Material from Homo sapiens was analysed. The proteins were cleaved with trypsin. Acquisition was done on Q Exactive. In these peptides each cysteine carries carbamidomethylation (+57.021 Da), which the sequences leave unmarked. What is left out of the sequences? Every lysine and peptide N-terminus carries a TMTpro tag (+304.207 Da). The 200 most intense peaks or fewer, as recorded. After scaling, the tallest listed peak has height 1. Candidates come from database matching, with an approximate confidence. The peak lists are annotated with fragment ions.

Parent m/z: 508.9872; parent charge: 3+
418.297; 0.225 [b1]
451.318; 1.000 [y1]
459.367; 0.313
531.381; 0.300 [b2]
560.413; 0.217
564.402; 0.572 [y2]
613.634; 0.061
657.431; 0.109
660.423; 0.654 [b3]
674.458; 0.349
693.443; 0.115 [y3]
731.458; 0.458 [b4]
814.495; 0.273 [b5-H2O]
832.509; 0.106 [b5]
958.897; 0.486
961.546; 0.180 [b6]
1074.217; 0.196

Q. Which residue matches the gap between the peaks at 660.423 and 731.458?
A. Observed difference: 71.035. Matching residue: alanine (A). Residue mass: 71.037.

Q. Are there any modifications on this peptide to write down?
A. No reportable modification.

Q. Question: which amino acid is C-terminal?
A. K = lysine.

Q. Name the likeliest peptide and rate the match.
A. LLEATELK
Reliability: secure, 99%

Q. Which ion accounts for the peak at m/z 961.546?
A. m/z 961.546: b6, the first 6 residues (LLEATE), charge 1+.

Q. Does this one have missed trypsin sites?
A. None.

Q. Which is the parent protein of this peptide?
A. Spectrin alpha chain, non-erythrocytic 1 (SPTAN1, Q13813), residues 663 to 670.

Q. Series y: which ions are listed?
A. y1, y2 and y3.